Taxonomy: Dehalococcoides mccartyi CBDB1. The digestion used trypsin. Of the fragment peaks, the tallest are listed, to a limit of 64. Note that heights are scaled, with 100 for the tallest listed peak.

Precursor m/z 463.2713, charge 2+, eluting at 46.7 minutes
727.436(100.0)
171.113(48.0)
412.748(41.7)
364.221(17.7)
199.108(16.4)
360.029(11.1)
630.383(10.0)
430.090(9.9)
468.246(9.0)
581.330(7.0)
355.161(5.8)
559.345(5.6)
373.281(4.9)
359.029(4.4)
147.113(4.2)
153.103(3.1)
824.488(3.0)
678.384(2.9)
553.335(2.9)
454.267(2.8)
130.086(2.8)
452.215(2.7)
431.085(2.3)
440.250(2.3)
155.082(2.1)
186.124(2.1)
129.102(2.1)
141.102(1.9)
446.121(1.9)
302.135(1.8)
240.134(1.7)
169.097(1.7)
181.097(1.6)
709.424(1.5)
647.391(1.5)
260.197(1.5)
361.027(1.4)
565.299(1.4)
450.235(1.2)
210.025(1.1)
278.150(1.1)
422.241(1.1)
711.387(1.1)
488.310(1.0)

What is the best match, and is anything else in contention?
TPPAADLLK [99%]

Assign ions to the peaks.
147.113 (y1), 260.197 (y2), 373.281 (y3), 488.310 (y4), 559.345 (y5), 630.383 (y6), 727.436 (y7), 364.221 (y7(2+)), 824.488 (y8), 412.748 (y8(2+)), 199.108 (b2), 129.102 (y1-18), 130.086 (y1-17), 709.424 (y7-18), 181.097 (b2-18), 278.150 (b3-18), 171.113 (a2), 454.267 (precursor-18(2+)), 141.102 (int PA-28), 169.097 (int PA), 240.134 (int PAA), 355.161 (int PAAD), 452.215 (int PPAAD), 468.246 (int PAADL), 565.299 (int PPAADL), 581.330 (int PAADLL)

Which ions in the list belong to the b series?
b2.

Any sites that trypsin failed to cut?
Zero missed sites.

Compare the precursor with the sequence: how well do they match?
Calc. m/z 463.2713, error 0.0 ppm.

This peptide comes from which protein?
Large ribosomal subunit protein uL11 (rplK, Q3ZXX7), residues 72 to 80.